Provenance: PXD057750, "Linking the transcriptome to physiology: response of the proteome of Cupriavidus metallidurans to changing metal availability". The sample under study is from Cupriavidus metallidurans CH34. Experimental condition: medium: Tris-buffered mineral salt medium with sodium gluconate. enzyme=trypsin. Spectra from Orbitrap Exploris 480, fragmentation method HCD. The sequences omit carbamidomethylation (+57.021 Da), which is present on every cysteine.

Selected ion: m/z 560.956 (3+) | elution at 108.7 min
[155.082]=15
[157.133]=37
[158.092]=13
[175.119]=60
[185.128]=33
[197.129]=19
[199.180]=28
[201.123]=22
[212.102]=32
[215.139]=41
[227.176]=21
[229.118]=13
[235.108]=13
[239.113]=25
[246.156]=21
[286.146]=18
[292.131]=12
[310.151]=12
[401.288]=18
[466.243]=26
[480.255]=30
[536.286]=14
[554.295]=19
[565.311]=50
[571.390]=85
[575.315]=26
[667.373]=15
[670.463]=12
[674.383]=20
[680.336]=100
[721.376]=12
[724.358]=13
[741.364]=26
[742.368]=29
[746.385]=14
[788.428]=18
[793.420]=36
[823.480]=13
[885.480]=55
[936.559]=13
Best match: HTAIGFNFIDVYQR [99%]
Modified residues: none
Formula: C78H113N21O21
Bonds covered: 9 of 13
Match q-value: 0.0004
Protein's organism: Cupriavidus metallidurans
Peak assignments:
[155.082]=15 n/a
[157.133]=37 n/a
[158.092]=13 y1-NH3
[175.119]=60 y1
[185.128]=33 n/a
[197.129]=19 n/a
[199.180]=28 n/a
[201.123]=22 n/a
[212.102]=32 n/a
[215.139]=41 n/a
[227.176]=21 n/a
[229.118]=13 n/a
[235.108]=13 n/a
[239.113]=25 b2
[246.156]=21 n/a
[286.146]=18 n/a
[292.131]=12 n/a
[310.151]=12 b3
[401.288]=18 n/a
[466.243]=26 y3
[480.255]=30 b5
[536.286]=14 n/a
[554.295]=19 n/a
[565.311]=50 y4
[571.390]=85 n/a
[575.315]=26 n/a
[667.373]=15 n/a
[670.463]=12 n/a
[674.383]=20 n/a
[680.336]=100 y5
[721.376]=12 n/a
[724.358]=13 n/a
[741.364]=26 b7
[742.368]=29 n/a
[746.385]=14 n/a
[788.428]=18 n/a
[793.420]=36 y6
[823.480]=13 n/a
[885.480]=55 n/a
[936.559]=13 n/a